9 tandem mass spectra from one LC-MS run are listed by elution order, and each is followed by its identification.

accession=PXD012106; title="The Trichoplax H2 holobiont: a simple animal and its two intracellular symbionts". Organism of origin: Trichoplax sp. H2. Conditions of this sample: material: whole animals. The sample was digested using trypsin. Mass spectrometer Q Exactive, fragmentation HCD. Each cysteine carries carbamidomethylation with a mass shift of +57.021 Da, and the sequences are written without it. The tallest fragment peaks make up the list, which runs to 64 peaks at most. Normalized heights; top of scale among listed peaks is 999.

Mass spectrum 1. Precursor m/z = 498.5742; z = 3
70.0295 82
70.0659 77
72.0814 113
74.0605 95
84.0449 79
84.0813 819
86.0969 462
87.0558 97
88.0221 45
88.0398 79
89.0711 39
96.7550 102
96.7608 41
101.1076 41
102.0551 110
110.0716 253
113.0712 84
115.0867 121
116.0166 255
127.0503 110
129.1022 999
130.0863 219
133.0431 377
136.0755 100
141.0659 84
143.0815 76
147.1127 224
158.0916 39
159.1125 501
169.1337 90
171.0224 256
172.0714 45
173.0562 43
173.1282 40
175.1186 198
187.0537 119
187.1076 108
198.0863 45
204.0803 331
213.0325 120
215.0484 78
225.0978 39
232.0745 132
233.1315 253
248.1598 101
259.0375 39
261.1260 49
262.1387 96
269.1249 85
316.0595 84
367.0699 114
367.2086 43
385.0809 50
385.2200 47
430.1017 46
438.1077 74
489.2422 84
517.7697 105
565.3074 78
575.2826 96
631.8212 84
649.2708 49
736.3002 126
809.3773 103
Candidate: CALDCQDKIKDK
Est. probability: 0.90
Elemental formula: C60H104N18O22S2; Calculated monoisotopic mass: 1492.7014 Da
Assignments:
74.0605,y1++
84.0449,imm(Q-NH3)
84.0813,imm(K-NH3)
86.0969,imm(L/I)
88.0398,imm(D)
101.1076,imm(K)
129.1022,y1-H2O
130.0863,y1-NH3
133.0431,a1
147.1127,y1
187.1076,y3-NH3++
204.0803,a2
232.0745,b2
262.1387,y2
517.7697,y8++
575.2826,y9++
631.8212,y10++

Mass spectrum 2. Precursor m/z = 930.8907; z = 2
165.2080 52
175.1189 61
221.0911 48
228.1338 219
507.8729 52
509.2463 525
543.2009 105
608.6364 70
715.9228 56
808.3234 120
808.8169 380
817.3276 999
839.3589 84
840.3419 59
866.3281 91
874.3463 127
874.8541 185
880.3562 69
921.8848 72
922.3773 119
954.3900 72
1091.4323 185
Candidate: INPSNEDHDTNDGYNR
Est. probability: 0.90
Elemental formula: C74H109N25O32; Calculated monoisotopic mass: 1859.7670 Da
Assignments:
175.1189,y1
221.0911,int GY
228.1338,b2
509.2463,y4
543.2009,int PSNED
808.3234,y14-H2O++
808.8169,y14-NH3++
817.3276,y14++
839.3589,y7
874.3463,y15++
874.8541,y15++ M+1
921.8848,precursor-H2O++
922.3773,precursor-NH3++
954.3900,y8

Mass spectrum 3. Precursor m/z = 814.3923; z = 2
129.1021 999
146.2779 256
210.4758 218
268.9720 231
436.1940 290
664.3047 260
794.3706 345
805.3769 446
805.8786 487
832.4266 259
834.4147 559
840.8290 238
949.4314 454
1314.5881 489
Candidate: KGQTTYDGIIDCTR
Est. probability: 0.90
Elemental formula: C67H110N20O25S; Calculated monoisotopic mass: 1626.7672 Da
Assignments:
436.1940,y3
664.3047,y5
794.3706,b7
805.3769,precursor-H2O++
805.8786,precursor-NH3++
834.4147,y7
949.4314,y8
1314.5881,y11

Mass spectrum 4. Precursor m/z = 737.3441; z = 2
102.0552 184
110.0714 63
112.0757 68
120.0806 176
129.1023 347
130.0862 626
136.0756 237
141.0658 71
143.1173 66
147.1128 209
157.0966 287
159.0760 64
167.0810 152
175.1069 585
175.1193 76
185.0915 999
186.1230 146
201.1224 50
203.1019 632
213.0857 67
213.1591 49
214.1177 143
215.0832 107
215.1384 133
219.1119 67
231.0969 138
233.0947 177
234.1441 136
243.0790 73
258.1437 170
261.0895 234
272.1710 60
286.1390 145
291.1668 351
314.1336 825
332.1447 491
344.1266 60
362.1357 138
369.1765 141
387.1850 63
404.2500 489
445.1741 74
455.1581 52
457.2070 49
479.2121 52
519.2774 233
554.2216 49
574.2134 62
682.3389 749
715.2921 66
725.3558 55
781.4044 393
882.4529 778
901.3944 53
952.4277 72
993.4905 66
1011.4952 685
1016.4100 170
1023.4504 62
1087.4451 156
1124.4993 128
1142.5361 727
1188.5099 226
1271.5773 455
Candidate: TTEMETVYDLGSK
Est. probability: 0.99
Elemental formula: C62H100N14O25S; Calculated monoisotopic mass: 1472.6705 Da
Assignments:
102.0552,imm(E)
129.1023,y1-H2O
130.0862,y1-NH3
136.0756,imm(Y)
147.1128,y1
175.1069,a2
185.0915,b2-H2O
201.1224,int TV
203.1019,b2
213.0857,int TE-H2O
231.0969,int TE
233.0947,int EM-CO
234.1441,y2
243.0790,int EM-H2O
258.1437,int LGS
261.0895,int EM
286.1390,int DLG
291.1668,y3
314.1336,b3-H2O
332.1447,b3
344.1266,int TEM-H2O
362.1357,int TEM
404.2500,y4
445.1741,b4-H2O
479.2121,int TVYD
519.2774,y5
574.2134,b5-H2O
682.3389,y6
781.4044,y7
882.4529,y8
993.4905,y9-H2O
1011.4952,y9
1142.5361,y10
1271.5773,y11

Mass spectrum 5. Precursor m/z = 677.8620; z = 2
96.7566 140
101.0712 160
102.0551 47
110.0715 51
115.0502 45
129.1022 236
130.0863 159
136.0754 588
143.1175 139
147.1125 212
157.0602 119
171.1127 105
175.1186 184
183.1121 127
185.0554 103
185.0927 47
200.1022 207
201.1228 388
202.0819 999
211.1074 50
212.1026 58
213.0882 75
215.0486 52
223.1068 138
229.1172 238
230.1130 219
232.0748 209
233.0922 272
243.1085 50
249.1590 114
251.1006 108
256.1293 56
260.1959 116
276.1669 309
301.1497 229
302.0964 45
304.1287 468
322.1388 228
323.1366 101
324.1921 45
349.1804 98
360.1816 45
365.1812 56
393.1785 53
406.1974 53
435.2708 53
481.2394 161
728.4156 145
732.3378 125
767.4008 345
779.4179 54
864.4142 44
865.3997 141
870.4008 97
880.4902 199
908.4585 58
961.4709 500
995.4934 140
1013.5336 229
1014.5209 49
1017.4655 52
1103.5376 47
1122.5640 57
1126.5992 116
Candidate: EVLGNNPELEIK
Est. probability: 0.90
Elemental formula: C59H99N15O21; Calculated monoisotopic mass: 1353.7140 Da
Assignments:
102.0551,a1
129.1022,y1-H2O
130.0863,y1-NH3
147.1125,y1
201.1228,a2
211.1074,b2-H2O
229.1172,b2
260.1959,y2
324.1921,b3-H2O
728.4156,y6
1126.5992,y10

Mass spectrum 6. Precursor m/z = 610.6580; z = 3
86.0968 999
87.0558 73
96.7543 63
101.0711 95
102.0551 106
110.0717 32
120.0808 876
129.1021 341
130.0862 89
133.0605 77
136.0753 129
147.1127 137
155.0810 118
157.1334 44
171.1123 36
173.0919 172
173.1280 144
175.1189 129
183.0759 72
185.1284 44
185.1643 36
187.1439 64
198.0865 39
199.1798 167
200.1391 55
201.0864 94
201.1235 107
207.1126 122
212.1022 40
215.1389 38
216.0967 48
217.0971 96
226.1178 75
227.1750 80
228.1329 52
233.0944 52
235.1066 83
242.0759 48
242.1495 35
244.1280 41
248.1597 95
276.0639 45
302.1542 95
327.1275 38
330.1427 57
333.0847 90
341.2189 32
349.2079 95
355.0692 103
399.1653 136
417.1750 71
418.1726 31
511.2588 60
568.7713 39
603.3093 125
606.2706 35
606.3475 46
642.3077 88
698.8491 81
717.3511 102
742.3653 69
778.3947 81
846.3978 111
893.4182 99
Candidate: LLQSLSQTLENPTTER
Est. probability: 0.90
Elemental formula: C77H132N22O29; Calculated monoisotopic mass: 1828.9531 Da
Assignments:
86.0968,imm(L/I)
87.0558,imm(N)
101.0711,imm(Q)
102.0551,imm(E)
175.1189,y1
199.1798,a2
227.1750,b2
302.1542,y5++
603.3093,y5
717.3511,y6
846.3978,y7
Probable co-eluting peptide: EAFSLFDKDGDGSITTK [z=3] - y1 147.1127, b2 201.0864, y2 248.1597, y3 349.2079, y6 606.3475, y8 778.3947, y9 893.4182

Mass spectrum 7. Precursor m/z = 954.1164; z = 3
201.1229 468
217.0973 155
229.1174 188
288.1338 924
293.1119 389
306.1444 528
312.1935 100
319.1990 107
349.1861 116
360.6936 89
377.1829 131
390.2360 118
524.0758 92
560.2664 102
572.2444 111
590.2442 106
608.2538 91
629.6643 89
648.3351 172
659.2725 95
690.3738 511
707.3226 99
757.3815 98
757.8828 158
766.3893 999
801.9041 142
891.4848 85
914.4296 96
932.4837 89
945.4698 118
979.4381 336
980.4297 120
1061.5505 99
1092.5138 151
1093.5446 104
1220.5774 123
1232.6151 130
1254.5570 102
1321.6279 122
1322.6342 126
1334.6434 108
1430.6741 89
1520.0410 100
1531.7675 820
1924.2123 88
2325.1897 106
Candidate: EVYESVYDTVDINTGNEEITAQATAK
Est. probability: 0.90
Elemental formula: C122H190N30O49; Calculated monoisotopic mass: 2859.3298 Da
Assignments:
201.1229,a2
229.1174,b2
319.1990,y3
390.2360,y4
590.2442,b5-H2O
608.2538,b5
690.3738,y7
707.3226,b6
1061.5505,y10
1232.6151,y12
1430.6741,y14-NH3

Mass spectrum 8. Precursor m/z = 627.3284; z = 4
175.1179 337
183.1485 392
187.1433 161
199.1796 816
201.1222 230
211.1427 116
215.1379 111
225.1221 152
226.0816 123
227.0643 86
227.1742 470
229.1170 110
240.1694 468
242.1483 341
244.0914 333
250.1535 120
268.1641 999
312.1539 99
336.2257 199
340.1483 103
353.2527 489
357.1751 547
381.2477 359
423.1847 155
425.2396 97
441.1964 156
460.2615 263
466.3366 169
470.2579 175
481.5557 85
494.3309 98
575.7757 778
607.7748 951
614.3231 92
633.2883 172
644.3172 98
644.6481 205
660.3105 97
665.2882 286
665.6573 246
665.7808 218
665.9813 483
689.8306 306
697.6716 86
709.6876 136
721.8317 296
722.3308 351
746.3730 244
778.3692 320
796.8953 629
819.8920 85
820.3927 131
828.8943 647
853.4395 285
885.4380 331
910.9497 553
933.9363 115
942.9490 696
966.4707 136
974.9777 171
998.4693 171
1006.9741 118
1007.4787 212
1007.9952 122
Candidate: GPILLQDITLIDHM(ox)AHFDRER
Est. probability: 0.99
Elemental formula: C110H176N32O33S; Calculated monoisotopic mass: 2505.2798 Da
Assignments:
175.1179,y1
240.1694,a3
250.1535,b3-H2O
268.1641,b3
353.2527,a4
357.1751,int LQD
381.2477,b4
460.2615,y3
466.3366,a5
470.2579,int LLQD
481.5557,y11+++
494.3309,b5
575.7757,y9-CH4SO++
607.7748,y9++
633.2883,y10-CH4SO++
665.2882,y10++
689.8306,y11-CH4SO++
721.8317,y11++
722.3308,y11++ M+1
746.3730,y12-CH4SO++
778.3692,y12++
796.8953,y13-CH4SO++
819.8920,y13-H2O++
820.3927,y13-H2O++ M+1
828.8943,y13++
853.4395,y14-CH4SO++
885.4380,y14++
910.9497,y15-CH4SO++
933.9363,y15-H2O++
942.9490,y15++
974.9777,y16-CH4SO++
998.4693,y16-NH3++
1006.9741,y16++
1007.4787,y16++ M+1

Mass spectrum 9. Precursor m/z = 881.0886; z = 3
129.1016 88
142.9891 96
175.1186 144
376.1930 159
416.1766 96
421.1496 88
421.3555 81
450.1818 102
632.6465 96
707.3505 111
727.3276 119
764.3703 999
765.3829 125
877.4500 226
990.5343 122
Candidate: GADTAETVSLMEDSLMILGSLMSNR
Est. probability: 0.90
Elemental formula: C108H185N29O41S3; Calculated monoisotopic mass: 2640.2445 Da
Assignments:
175.1186,y1
376.1930,y3
416.1766,b5
707.3505,y6
727.3276,b8-H2O
764.3703,y7
877.4500,y8
990.5343,y9